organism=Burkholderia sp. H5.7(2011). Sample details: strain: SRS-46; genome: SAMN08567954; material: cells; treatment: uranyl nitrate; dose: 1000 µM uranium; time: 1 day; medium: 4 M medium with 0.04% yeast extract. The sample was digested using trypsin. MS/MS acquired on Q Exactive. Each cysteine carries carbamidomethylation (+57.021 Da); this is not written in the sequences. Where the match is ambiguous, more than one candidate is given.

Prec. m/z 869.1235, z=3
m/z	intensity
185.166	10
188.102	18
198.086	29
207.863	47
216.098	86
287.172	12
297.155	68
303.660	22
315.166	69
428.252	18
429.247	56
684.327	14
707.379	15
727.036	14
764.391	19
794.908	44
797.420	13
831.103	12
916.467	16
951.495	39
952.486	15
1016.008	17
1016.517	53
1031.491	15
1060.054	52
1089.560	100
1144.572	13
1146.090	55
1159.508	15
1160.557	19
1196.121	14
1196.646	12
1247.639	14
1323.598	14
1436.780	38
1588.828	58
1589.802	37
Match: NTVIFEANKPMLSSPDRIYPGQK
Reliability: 90%
Close rivals: -
Modified residues: none
Chemical formula: C116H185N31O35S
Calculated mass: 2604.3370 Da
Explained intensity: 61%
Backbone bonds with an ion: 9 of 22
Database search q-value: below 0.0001
Protein: Peptidase M23 (WM16_14785, A0A108CHR9)
Protein positions: 127-149
Observed mass: 2604.349 Da
Stretches of unproven order: A7-K9, P10-L12, S13-Y19, P20-K23
Assigned peaks:
429.247: y4
1247.639: y11
1588.828: y14
794.908: y14++
951.495: y17++
1016.008: y18++
1089.560: y19++
1146.090: y20++
797.420: y21+++
831.103: y22+++
216.098: b2
315.166: b3
428.252: b4
198.086: b2-H2O
297.155: b3-H2O
188.102: a2
287.172: a3